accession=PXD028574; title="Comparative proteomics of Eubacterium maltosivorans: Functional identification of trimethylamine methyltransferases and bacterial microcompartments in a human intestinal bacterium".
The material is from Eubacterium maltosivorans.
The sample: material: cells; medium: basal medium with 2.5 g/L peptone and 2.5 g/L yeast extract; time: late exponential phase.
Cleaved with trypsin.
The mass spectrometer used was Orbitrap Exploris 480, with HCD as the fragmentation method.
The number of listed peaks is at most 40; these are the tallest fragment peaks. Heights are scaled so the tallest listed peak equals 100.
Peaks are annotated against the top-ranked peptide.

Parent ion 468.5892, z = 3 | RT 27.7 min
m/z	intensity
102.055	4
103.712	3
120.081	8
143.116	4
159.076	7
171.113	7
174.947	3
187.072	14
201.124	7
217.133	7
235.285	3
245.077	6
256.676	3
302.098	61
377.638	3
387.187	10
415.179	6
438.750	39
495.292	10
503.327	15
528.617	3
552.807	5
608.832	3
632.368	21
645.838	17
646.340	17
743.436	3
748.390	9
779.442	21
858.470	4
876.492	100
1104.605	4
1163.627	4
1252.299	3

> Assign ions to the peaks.
* 503.327 = y4
* 632.368 = y5
* 779.442 = y6
* 876.492 = y7
* 438.750 = y7²⁺
* 495.292 = y8²⁺
* 1104.605 = y9
* 552.807 = y9²⁺
* 645.838 = y11²⁺
* 171.113 = b2
* 415.179 = b4
* 143.116 = a2
* 387.187 = a4
* 159.076 = internal GE-CO
* 187.072 = internal GE
* 201.124 = internal SL
* 245.077 = internal ED
* 302.098 = internal GED
* 102.055 = E immonium
* 120.081 = F immonium
* 646.340 = y11²⁺ 13C

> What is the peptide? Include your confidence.
IGEDLPFESLRK (firm, 99%)

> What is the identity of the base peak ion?
The signal at m/z 876.492 is annotated y7: the last 7 residues (PFESLRK), charge 1+.